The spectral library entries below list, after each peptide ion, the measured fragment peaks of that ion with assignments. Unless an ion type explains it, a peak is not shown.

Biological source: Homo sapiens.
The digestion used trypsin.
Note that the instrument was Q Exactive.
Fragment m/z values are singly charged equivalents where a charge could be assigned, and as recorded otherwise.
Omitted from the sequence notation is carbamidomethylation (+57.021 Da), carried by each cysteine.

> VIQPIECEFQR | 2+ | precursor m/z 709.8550
213.159  13% "b2"
226.119  3% "int(QP)"
242.150  4% "int(IQ)"
243.133  2% "int(IE)"
341.218  11% "b3"
450.244  2% "y3"
539.753  16% "y8^2"
579.282  4% "y4"
739.312  15% "y5"
850.342  3% "y6-18"
868.363  12% "y6"
1078.498  100% "y8"
1188.544  40% "y9-18"
1189.519  8% "y9-17"
1206.559  10% "y9"
Match confidence: 0.99

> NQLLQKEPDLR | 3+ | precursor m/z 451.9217
101.071  14% "imm Q"
102.055  13% "imm E"
175.119  29% "y1"
226.082  17% "b2-17"
243.108  24% "b2"
250.645  16% "y4^2"
288.202  100% "y2"
403.229  8% "y3"
434.239  13% "y7-18^2"
434.731  10% "y7-17^2"
629.322  13% "y5"
757.419  18% "y6"
998.555  41% "y8"
Match confidence: 0.99

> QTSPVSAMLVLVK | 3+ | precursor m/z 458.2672
101.071  19% "a1"
104.053  100% "imm M"
129.102  55% "y1-18"
147.112  56% "y1"
212.103  17% "b2-18"
230.113  69% "b2"
246.181  73% "y2"
316.166  20% "int(AML)"
326.241  18% "int(LVL)"
359.265  57% "y3"
571.414  58% "y5"
702.446  46% "y6"
860.521  30% "y8"
Match confidence: 0.99

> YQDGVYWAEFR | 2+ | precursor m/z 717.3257
101.071  6% "imm Q"
102.055  5% "imm E"
120.081  14% "imm F"
136.076  100% "imm Y"
175.119  12% "y1"
244.092  5% "int(QD)"
272.124  5% "int(DGV)"
275.101  3% "b2-17"
292.129  11% "b2"
322.186  9% "y2"
522.266  3% "y4"
708.343  8% "y5"
871.407  26% "y6"
970.479  2% "y7"
1027.499  12% "y8"
1142.522  23% "y9"
Match confidence: 0.99